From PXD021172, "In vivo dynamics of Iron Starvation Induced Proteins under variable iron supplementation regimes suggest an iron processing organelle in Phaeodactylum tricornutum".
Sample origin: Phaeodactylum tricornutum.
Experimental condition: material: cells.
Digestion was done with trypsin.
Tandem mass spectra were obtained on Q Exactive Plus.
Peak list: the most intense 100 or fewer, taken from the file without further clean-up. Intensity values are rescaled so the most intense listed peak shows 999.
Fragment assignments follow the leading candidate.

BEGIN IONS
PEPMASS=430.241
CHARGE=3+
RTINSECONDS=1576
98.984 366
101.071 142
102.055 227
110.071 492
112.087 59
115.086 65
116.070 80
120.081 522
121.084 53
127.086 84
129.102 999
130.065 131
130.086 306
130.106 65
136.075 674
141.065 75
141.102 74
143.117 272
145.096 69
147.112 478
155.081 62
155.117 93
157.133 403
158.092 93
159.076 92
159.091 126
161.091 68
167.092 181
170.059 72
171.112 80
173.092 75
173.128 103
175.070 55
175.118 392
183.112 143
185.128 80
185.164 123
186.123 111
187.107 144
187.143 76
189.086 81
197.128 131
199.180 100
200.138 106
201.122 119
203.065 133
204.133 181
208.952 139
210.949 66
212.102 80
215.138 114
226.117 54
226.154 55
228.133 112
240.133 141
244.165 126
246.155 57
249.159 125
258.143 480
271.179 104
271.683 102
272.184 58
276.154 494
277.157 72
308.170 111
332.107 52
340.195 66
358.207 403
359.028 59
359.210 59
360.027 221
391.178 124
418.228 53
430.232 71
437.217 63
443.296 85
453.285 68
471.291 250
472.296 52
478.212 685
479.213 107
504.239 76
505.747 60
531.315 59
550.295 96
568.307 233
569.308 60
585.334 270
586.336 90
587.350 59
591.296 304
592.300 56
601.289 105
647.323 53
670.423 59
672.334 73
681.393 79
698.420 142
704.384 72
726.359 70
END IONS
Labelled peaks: 147.11 (y1 +K), 276.15 (y2 +E), 391.18 (y3 +D), 478.21 (y4 +S), 591.30 (y5 +I), 704.38 (y6 +L), 186.12 (b2 +KG), 358.21 (b4 +TA), 471.29 (b5 +I), 585.33 (b6 +N), 698.42 (b7 +L), 129.10 (y1-H2O), 130.09 (y1-NH3), 258.14 (y2-H2O), 340.20 (b4-H2O), 568.31 (b6-NH3), 681.39 (b7-NH3), 443.30 (a5), 670.42 (a7), 332.11 (int SDE), 102.06 (immonium E), 130.11 (y1-H2O+i), 277.16 (y2+i), 359.21 (b4+i), 472.30 (b5+i), 479.21 (y4+i), 569.31 (b6-NH3+i), 586.34 (b6+i), 592.30 (y5+i)
Sequence: KGTAINLISDEK, probability 99%
Calculated mass: 1287.7034 Da
Explained intensity: 42%
Bonds covered: 9 of 11
Organism: Phaeodactylum tricornutum
Stretches of unproven order: K1-G2, T3-A4